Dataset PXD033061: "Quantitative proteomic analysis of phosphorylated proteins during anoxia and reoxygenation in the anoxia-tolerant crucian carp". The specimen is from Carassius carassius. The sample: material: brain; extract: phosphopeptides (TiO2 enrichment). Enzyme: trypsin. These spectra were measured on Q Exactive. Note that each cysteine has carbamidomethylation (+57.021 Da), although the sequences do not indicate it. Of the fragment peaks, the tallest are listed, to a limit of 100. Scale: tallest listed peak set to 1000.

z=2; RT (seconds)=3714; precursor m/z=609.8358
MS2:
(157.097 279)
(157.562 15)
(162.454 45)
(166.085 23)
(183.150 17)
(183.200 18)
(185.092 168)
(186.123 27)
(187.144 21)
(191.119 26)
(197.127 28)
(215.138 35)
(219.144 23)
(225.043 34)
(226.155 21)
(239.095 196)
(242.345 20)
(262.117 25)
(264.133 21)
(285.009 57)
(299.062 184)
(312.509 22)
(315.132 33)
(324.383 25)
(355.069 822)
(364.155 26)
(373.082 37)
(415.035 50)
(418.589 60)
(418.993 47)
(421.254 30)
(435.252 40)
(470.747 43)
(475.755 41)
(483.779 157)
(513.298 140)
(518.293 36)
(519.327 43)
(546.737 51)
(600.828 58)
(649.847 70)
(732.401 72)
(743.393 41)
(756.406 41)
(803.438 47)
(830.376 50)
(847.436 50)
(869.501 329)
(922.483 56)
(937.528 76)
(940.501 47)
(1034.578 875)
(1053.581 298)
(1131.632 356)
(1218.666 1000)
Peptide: SPPKRWSTIF
Probability: 99%
Modified residues: none
Theoretical neutral mass: 1217.6557 Da
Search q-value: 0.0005
Neutral mass: 1217.657 Da
Order taken from the database: K4-T8
Assignments:
| m/z | ion |
|---|---|
| 157.097 | a(2) |
| 166.085 | y(1) |
| 185.092 | b(2) |
| 264.133 | b(3)-H2O |
| 518.293 | b(9)-H2O 2+ |
| 600.828 | parent-H2O 2+ |
| 922.483 | b(8)-H2O |
| 937.528 | y(7) |
| 940.501 | b(8) |
| 1034.578 | y(8) |
| 1053.581 | b(9) |
| 1131.632 | y(9) |
| 1218.666 | parent |